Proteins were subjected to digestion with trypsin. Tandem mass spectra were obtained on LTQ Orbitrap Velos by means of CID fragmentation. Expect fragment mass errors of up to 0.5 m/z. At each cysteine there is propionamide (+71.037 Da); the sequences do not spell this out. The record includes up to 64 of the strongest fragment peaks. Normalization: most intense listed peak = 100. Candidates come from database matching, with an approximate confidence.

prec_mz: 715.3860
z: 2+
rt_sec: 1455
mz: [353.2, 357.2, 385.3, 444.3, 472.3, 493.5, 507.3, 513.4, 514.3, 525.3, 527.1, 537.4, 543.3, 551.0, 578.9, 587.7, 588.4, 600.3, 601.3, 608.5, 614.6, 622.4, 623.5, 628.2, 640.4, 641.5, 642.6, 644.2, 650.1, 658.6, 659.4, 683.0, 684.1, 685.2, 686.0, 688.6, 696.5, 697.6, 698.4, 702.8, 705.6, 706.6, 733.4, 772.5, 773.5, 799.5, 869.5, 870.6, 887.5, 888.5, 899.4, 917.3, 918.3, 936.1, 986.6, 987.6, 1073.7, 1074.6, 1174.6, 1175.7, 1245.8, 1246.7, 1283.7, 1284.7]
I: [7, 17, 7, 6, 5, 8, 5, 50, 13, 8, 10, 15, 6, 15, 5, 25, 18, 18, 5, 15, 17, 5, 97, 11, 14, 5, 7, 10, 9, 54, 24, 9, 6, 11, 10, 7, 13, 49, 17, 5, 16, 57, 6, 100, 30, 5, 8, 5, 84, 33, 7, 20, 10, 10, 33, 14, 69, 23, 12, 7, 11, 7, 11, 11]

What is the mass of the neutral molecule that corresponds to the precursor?
1428.757 Da, calculated as (m/z − 1.00728) × 2.

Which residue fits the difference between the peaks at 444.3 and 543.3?
The residue mass of valine (V) is 99.1, which matches the gap of 99.0.

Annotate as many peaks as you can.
{"513.4": "y4", "628.2": "y5", "772.5": "y7", "887.5": "y8", "986.6": "y9", "1073.7": "y10", "1174.6": "y11", "1245.8": "y12", "623.5": "y12++", "444.3": "b5", "543.3": "b6", "917.3": "b10", "1283.7": "b13", "869.5": "y8-H2O", "578.9": "y11-H2O++", "650.1": "y13-H2O++", "525.3": "b6-H2O", "640.4": "b7-H2O", "899.4": "b10-H2O", "357.2": "b4 or y3", "537.4": "y10++ or b11++", "658.6": "y13++ or b7", "706.6": "parent-H2O++", "514.3": "y4 M+1", "641.5": "b7-H2O M+1", "773.5": "y7 M+1", "888.5": "y8 M+1", "918.3": "b10 M+1", "987.6": "y9 M+1", "1074.6": "y10 M+1", "1175.7": "y11 M+1", "1246.7": "y12 M+1", "1284.7": "b13 M+1"}

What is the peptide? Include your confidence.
{"IAATSVDGSDRPLK": "very strong, 99%"}

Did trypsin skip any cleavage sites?
No, none.

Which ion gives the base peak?
The ion observed at m/z 772.5 is y7. It represents the last 7 residues (GSDRPLK), charge 1+.

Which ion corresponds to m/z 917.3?
The ion b10 gives the peak at m/z 917.3; it corresponds to the first 10 residues (IAATSVDGSD), charge 1+.